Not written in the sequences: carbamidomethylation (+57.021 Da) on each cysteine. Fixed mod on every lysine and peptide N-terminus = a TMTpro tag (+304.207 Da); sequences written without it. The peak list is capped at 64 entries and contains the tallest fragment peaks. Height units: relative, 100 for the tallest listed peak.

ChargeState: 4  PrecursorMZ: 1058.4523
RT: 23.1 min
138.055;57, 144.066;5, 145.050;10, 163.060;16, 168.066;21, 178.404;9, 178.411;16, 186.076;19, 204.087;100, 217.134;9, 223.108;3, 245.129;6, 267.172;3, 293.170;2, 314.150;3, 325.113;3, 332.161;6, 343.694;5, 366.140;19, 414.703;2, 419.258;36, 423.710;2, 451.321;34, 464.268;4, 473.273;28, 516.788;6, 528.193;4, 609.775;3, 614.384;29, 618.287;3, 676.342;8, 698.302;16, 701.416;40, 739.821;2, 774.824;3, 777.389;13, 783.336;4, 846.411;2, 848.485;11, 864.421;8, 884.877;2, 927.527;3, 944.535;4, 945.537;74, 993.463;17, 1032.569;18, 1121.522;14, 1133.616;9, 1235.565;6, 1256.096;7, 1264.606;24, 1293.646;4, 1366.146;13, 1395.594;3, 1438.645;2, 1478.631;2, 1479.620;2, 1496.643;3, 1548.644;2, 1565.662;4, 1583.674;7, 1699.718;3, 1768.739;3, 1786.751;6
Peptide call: NPCTSEQN[Glycan:HexNAc2Hex8]CTSPFSYK
Probability: 90%
Alternatives: none
Calculated mass: 4229.7782 Da
Precursor error: +0.4 ppm
Protein: Integrin beta-1 (ITGB1, P05556)
Protein positions: 205-220
Protein's organism: Homo sapiens
Measured neutral mass: 4229.780 Da
Residues whose order the peaks leave open: P2-C3
Ion assignments: ox HexNAc fragment (138.055); ox HexNAc fragment (144.066); ox HexNAc-2H2O (168.066); ox HexNAc-H2O (186.076); ox HexNAc (204.087); internal PF-CO (217.134); internal PF (245.129); internal SPF-H2O (314.150); internal SPF (332.161); ox HexHexNAc (366.140); b1 (419.258); y1 (451.321); y5-H2O++ (464.268); y5++ (473.273); y6++ (516.788); ox Hex2HexNAc (528.193); y2 (614.384); b3 (676.342); y3 (701.416); b4 (777.389); b5-H2O (846.411); y4 (848.485); b5 (864.421); y5-H2O (927.527); y5 (945.537); b6 (993.463); y6 (1032.569); b7 (1121.522); y7 (1133.616); b8 (1235.565); Y0++ (1264.606); y8 (1293.646); Y1++ (1366.146); b9 (1395.594); b10-H2O (1478.631); b10-NH3 (1479.620); b10 (1496.643); b11-H2O (1565.662); b11 (1583.674)

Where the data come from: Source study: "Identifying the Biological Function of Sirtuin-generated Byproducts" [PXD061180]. The sample was taken from Homo sapiens. Sample details: strain: HCT116; material: cell lysate; extract: soluble fraction after 48-58 °C heat gradient; multiplexed treatments: water control, O-acetyl-ADP-ribose, ADP-ribose, nicotinamide, NAD, AMP (1 mM each). Protease: trypsin. Measured on Orbitrap Fusion Lumos (HCD).